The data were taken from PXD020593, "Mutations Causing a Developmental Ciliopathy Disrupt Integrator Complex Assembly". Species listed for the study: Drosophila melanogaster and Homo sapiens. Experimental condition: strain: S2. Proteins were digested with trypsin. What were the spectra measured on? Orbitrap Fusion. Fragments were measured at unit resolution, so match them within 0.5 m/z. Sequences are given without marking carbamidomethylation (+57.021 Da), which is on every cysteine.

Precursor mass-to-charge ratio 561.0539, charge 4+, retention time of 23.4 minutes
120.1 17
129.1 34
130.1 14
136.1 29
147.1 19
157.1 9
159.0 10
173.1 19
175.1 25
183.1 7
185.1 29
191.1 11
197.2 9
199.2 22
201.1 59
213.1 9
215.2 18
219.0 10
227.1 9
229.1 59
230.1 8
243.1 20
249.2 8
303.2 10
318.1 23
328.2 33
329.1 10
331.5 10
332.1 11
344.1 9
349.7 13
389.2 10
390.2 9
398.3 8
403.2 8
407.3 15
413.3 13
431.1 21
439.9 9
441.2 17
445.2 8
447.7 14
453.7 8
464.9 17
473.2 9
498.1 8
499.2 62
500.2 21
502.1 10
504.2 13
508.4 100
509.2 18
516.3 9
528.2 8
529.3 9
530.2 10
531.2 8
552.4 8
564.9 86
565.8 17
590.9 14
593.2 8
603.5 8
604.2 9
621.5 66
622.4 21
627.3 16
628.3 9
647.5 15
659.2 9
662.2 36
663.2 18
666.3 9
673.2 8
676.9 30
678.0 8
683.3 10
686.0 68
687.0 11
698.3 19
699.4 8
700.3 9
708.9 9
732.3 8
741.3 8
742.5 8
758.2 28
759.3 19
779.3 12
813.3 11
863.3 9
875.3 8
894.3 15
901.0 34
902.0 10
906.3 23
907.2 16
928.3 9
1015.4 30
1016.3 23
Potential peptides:
#1 VEVISDDIELISDDAKPVKR | 0.99
PTMs: none
Elemental formula: C97H165N25O35
Precursor error: -1.6 ppm
Explained intensity: 40%
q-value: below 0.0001
Neutral mass: 2240.186 Da
Residues whose order the peaks leave open: V1-E2, D6-I8, S12-D14, P17-V18
Peak labels:
mz,ion
175.1,y1
303.2,y2
499.2,y4
627.3,y5
698.3,y6
508.4,y9++
564.9,y10++
621.5,y11++
686.0,y12++
901.0,y16++
229.1,b2
328.2,b3
441.2,b4
528.2,b5
157.1,y1-H2O
201.1,a2
413.3,a4
500.2,y4 isotope
628.3,y5 isotope
699.4,y6 isotope